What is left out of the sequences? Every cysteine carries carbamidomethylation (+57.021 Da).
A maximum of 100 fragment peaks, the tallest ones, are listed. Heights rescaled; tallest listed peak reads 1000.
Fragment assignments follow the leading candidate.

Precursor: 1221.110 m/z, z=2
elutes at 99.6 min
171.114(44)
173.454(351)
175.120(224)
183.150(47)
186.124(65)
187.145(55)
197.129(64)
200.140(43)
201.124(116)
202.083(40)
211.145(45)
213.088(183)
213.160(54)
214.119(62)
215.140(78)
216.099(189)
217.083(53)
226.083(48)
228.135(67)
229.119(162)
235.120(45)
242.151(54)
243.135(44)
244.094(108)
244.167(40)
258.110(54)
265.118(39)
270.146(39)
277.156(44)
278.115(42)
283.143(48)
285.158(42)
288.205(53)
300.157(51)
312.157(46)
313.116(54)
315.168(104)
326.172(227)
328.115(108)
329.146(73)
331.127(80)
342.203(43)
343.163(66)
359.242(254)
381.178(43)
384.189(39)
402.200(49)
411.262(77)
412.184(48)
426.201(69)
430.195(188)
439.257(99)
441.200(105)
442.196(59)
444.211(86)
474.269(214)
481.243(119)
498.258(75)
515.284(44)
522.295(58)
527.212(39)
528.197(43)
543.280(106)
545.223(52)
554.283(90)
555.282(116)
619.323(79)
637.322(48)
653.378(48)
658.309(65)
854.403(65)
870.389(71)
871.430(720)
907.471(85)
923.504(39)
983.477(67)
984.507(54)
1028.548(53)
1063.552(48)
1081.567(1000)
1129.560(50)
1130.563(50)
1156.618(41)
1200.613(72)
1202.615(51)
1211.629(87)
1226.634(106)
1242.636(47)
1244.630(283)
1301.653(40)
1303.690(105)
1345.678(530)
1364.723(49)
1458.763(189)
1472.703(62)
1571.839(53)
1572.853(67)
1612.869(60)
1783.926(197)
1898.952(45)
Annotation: 175.120 y(1), 288.205 y(2), 359.242 y(3), 474.269 y(4), 871.430 y(8), 984.507 y(9), 1081.567 y(10), 1244.630 y(11), 1345.678 y(12), 1458.763 y(13), 1571.839 y(14), 1783.926 y(16), 1898.952 y(17), 229.119 b(2), 444.211 b(4), 543.280 b(5), 658.309 b(6), 870.389 b(8), 983.477 b(9), 854.403 y(8)-NH3, 1063.552 y(10)-H2O, 312.157 b(3)-H2O, 426.201 b(4)-H2O, 201.124 a(2), 515.284 a(5), 183.150 internal PI-CO, 186.124 internal NV-CO, 187.145 internal IT-CO, 197.129 internal IT-H2O, 211.145 internal PI, 213.088 internal DP, 214.119 internal NV, 215.140 internal IT, 216.099 internal TN, 217.083 internal DT, 265.118 internal TY, 283.143 internal PAN, 300.157 internal DAI, 313.116 internal DTN-H2O, 315.168 internal TNV, 326.172 internal PDL, 328.115 internal DPD, 329.146 internal NVD, 331.127 internal DTN, 342.203 internal DLI, 430.195 internal DTNV, 439.257 internal PDLI, 441.200 internal DPDL, 1572.853 y(14) iso1
Suggested sequence: IDTNVDPDLITYPIPANDDAIR
Est. probability: 0.99
Modifications: none
Theoretical neutral mass: 2440.2122 Da
Explained intensity: 68%
Cleavages seen: 15 of 21
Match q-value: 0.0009
Protein: Small ribosomal subunit protein uS2 (rpsB, Q8RIH7)
Residues: 188-209
Protein's organism: Fusobacterium nucleatum
Neutral mass: 2440.205 Da
Order not fixed by the main ion series: I1-D2, T3-N4, P7-D8, P15-D18

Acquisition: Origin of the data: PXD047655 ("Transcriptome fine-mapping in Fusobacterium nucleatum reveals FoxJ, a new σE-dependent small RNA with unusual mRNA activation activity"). The sample material stems from Fusobacterium nucleatum subsp. nucleatum ATCC 23726. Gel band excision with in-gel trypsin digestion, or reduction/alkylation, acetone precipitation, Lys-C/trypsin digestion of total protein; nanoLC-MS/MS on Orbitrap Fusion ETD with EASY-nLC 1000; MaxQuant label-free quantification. Recorded for this sample: strain: ATCC 23726; material: cells; genome: NZ_CP028109.1. Digestion enzyme: trypsin. MS2 spectra: HCD, acquired on Orbitrap Fusion.